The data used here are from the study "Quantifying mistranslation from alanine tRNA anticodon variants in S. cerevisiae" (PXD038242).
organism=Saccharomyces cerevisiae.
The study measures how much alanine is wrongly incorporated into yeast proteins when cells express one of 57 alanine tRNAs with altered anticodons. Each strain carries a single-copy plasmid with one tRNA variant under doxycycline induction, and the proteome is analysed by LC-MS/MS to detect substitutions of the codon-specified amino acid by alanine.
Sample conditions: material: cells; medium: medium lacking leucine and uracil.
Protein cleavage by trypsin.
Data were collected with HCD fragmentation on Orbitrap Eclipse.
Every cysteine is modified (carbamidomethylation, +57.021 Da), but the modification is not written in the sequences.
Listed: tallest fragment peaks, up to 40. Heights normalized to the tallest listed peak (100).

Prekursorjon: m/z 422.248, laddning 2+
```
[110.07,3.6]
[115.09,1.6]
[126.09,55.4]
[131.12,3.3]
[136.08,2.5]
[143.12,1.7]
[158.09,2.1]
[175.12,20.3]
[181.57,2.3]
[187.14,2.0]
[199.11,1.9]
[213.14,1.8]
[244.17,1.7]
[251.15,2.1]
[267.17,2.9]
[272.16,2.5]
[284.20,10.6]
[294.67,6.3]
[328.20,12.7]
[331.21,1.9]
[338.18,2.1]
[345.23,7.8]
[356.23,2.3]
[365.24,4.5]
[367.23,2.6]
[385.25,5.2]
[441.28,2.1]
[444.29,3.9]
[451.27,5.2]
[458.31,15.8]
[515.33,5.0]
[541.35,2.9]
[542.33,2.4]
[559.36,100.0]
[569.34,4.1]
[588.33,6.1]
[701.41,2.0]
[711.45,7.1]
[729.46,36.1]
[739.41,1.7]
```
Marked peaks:
y1 +R: 175.12
y2 +Y: 338.18
y3 +L: 451.27
y4 +H: 588.33
y4^2: 294.67
y5 +L: 701.41
y1-NH3: 158.09
a2: 115.09
Imm-H: 110.07
Imm-Y: 136.08
Call: AALHLYR (prob. 90%)
Formula: C39H62N12O9
Calculated mass: 842.4763 Da
Matched intensity: 14%
Order not shown by the fragments: none